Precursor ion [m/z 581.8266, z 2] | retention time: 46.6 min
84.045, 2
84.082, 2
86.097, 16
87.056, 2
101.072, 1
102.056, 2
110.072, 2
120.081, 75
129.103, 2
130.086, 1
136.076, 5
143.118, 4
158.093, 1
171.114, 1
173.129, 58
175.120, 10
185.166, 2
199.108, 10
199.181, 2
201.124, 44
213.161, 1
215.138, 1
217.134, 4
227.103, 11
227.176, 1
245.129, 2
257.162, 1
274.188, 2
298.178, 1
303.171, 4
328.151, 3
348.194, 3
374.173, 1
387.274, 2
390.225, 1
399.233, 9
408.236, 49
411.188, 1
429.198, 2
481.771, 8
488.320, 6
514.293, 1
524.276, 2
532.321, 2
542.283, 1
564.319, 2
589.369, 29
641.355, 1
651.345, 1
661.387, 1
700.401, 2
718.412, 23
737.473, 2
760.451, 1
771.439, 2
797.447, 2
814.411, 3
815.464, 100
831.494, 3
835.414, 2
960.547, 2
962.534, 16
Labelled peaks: {"84.045": "immonium E-H2O", "86.097": "immonium L/I", "102.056": "immonium E", "120.081": "immonium F", "158.093": "y1-NH3+", "173.129": "a2+", "175.120": "y1+", "185.166": "int(IV-CO)", "199.108": "int(PE-CO)", "201.124": "b2+", "213.161": "int(IV)", "215.138": "int(TI)", "217.134": "int(FP-CO)", "227.103": "int(PE)", "245.129": "int(FP)", "257.162": "y2-NH3+", "274.188": "y2+", "328.151": "int(PET)", "348.194": "b3+", "374.173": "int(FPE)", "387.274": "y3+", "399.233": "y7-H2O++", "408.236": "y7++", "429.198": "int(PETT)", "481.771": "y8++", "488.320": "y4+", "542.283": "int(PETTI)", "589.369": "y5+", "641.355": "int(PETTIV)", "700.401": "y6-H2O+", "718.412": "y6+", "797.447": "y7-H2O+", "815.464": "y7+", "962.534": "y8+"}
Potential peptides:
1) SLFPETTIVR (firm, 99%)
Modified residues: none | Theoretical neutral mass: 1161.6394 Da | Precursor error: -0.6 ppm | Share of listed intensity explained: 90% | Bond coverage: 8 of 9 | Protein match: Protein-lysine N-methyltransferase EFM5 (EFM5, A0A9N8RAT5) | Position in protein: 187-196

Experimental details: The analysed material came from Fusarium graminearum. Conditions of this sample: extract: stress granule-enriched fraction. Proteins were subjected to digestion with trypsin. Run on Q Exactive.